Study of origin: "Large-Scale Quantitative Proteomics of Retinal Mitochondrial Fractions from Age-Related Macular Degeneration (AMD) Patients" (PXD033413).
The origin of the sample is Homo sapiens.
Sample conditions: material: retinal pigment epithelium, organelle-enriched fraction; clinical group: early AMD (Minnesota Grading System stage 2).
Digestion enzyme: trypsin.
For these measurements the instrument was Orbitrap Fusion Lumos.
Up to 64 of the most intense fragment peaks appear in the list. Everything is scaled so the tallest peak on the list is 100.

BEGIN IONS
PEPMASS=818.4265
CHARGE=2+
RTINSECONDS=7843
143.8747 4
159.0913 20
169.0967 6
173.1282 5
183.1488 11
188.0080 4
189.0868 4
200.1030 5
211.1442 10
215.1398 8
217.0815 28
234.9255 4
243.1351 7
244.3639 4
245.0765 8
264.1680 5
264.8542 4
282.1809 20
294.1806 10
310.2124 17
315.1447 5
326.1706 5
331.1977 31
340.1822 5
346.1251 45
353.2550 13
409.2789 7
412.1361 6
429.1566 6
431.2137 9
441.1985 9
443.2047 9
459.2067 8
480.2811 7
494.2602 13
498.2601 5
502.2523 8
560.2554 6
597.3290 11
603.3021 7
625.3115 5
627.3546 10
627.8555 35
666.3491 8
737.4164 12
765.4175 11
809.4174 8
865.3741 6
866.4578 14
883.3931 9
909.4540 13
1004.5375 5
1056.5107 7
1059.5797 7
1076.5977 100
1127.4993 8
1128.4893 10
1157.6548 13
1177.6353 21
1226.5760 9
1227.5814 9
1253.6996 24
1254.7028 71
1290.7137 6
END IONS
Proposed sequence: TDELTPIESAVSVFK (confidence 99%)
Modified residues: none
Molecular formula: C73H118N16O26
Mass error: -1.1 ppm
Intensity explained: 36%
From protein: NADH dehydrogenase [ubiquinone] iron-sulfur protein 3, mitochondrial (NDUFS3, O75489)
Location: 147-161
Organism: Homo sapiens
Neutral mass: 1634.838 Da
Fragment ions: 294.1806 -> y2+ +FK | 480.2811 -> y4+ +SV | 737.4164 -> y7+ +SAV | 866.4578 -> y8+ +E | 1076.5977 -> y10+ +PI | 1177.6353 -> y11+ +T | 1290.7137 -> y12+ +L | 217.0815 -> b2+ +TD | 346.1251 -> b3+ +E | 459.2067 -> b4+ +L | 560.2554 -> b5+ +T | 1059.5797 -> y10-NH3+ | 441.1985 -> b4-H2O+ | 189.0868 -> a2+ | 431.2137 -> a4+ | 809.4174 -> parent-H2O++